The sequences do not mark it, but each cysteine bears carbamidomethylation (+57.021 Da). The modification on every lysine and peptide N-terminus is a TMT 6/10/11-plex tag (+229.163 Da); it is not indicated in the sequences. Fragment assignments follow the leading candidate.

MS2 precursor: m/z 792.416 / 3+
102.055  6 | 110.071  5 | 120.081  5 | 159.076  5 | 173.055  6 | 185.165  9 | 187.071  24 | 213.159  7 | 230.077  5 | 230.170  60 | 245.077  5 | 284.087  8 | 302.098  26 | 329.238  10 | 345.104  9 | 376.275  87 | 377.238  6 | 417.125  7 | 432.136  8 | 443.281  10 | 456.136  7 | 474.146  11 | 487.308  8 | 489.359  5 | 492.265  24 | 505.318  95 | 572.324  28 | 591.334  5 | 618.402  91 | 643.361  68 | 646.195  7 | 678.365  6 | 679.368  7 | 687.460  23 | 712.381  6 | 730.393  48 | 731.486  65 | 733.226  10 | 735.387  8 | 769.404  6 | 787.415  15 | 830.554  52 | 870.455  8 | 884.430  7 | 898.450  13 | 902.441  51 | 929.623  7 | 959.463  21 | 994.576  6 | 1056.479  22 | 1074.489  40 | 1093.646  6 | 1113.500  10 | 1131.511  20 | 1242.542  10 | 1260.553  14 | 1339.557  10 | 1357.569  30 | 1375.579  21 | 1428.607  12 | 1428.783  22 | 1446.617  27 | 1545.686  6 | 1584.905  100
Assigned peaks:
- y(1) +K, 376.275
- y(2) +E, 505.318
- y(3) +L, 618.402
- y(4) +I, 731.486
- y(5) +V, 830.554
- y(6) +V, 929.623
- b(1) +V, 329.238
- b(2) +N, 443.281
- b(3) +E, 572.324
- b(4) +A, 643.361
- b(5) +S, 730.393
- b(6) +G, 787.415
- b(7) +D, 902.441
- b(8) +G, 959.463
- b(9) +D, 1074.489
- b(10) +G, 1131.511
- b(11) +E, 1260.553
- b(12) +D, 1375.579
- b(13) +A, 1446.617
- b(14) +V, 1545.686
- y(2)-H2O, 487.308
- b(5)-H2O, 712.381
- b(6)-H2O, 769.404
- b(7)-H2O, 884.430
- b(9)-H2O, 1056.479
- b(10)-H2O, 1113.500
- b(11)-H2O, 1242.542
- b(12)-H2O, 1357.569
- b(13)-H2O, 1428.607
- int(AS), 159.076
- int(GD), 173.055
- int(VI-CO), 185.165
- int(GE), 187.071
- int(VI), 213.159
- int(GDG), 230.077
- int(ED), 245.077
- int(DGE-H2O), 284.087
- int(DGE), 302.098
- int(GDGD), 345.104
- int(DGED), 417.125
- Imm-E, 102.055
- intact tag, 230.170
Rank 1: VNEASGDGDGEDAVVILEK
Posterior probability: 99%
PTMs: only the fixed ones | Elemental formula: C95[13C]8H169N23[15N]2O38 | Theoretical neutral mass: 2374.2269 Da | Cleavages seen: 18 of 18 | Protein match: m7GpppX diphosphatase (DCPS, Q96C86) | Position in protein: 68-86 | Organism: Homo sapiens | Measured neutral mass: 2374.226 Da | Residues the ladder does not order: none

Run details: Sample species: Homo sapiens. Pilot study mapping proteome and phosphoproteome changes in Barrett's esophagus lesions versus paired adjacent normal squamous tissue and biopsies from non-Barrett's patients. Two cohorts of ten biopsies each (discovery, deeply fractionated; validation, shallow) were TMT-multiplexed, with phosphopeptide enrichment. Digestion: trypsin. Mass spectrometer used: Q Exactive HF-X. Peaks come from MaxQuant's processed lists, in which most multiply charged fragments are given as 1+.